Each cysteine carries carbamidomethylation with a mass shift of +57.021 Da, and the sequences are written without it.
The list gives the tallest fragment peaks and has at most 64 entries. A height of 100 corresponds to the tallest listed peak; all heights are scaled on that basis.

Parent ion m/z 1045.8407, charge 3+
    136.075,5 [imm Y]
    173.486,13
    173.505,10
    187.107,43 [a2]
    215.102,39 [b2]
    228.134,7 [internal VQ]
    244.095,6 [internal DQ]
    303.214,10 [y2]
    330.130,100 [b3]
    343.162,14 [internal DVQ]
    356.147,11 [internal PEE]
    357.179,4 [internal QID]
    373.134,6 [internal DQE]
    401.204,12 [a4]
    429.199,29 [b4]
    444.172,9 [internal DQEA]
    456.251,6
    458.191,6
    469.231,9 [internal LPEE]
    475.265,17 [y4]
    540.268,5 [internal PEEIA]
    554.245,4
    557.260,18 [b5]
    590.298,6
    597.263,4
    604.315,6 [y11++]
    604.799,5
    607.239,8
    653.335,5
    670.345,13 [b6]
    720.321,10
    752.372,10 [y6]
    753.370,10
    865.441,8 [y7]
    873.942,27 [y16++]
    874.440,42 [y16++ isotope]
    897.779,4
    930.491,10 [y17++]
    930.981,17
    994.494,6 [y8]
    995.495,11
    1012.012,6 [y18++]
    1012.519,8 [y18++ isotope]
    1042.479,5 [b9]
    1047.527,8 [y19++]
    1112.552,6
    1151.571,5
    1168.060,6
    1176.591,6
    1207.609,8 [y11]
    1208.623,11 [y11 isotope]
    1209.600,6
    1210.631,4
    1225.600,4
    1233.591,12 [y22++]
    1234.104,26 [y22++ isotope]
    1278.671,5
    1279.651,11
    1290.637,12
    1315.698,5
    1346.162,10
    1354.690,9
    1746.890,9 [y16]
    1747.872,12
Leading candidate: DVDVQIDQEAYLPEEIAGGVEIYNGDRK (0.99)
Modified residues: none; Theoretical neutral mass: 3134.5044 Da; Mass error: -1.3 ppm; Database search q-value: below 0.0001; Observed mass: 3134.500 Da

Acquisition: Sample organism: Mus musculus. Proteins were subjected to digestion with trypsin. The peptide ions were fragmented by HCD; the mass spectrometer was Orbitrap Fusion Lumos.